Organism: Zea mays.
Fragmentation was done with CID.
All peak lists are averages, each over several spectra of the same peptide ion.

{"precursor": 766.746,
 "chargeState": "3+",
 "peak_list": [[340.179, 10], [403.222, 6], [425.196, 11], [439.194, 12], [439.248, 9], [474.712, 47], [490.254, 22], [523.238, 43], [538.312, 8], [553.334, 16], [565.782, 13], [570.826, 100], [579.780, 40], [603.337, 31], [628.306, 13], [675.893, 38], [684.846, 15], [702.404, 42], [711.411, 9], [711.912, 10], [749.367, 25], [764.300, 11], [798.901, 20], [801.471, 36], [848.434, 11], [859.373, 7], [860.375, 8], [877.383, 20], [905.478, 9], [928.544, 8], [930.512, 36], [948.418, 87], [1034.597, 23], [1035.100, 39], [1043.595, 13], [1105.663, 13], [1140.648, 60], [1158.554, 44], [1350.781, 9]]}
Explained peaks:
ion	m/z
y4	403.222
y5 +S	490.254
y6 +L	603.337
y7 +V	702.404
y8 +V	801.471
y9 +E	930.512
y10 +L	1043.595
y11 +P	1140.648
y11²⁺	570.826
y13 +PL	1350.781
y13²⁺	675.893
y14²⁺ +A	711.411
b6	764.300
b7 +L	877.383
b7²⁺	439.194
b8 +A	948.418
b8²⁺	474.712
b9²⁺ +P	523.238
b10 +L	1158.554
b10²⁺	579.780
b11²⁺ +P	628.306
b12²⁺ +L	684.846
b13²⁺ +E	749.367
b14²⁺ +V	798.901
b15²⁺ +V	848.434
b7-H2O	859.373
internal PLE	340.179
internal PLEV	439.248
internal PLEVV	538.312
y14²⁺ M+1	711.912
b7-H2O M+1	860.375
Interpretation: HEHWSSLAPLPLEVVLSAGQK, probability 0.99
Modified residues: none
Molecular formula: C105H164N28O30
Theoretical neutral mass: 2297.2168 Da
Intensity explained: 86%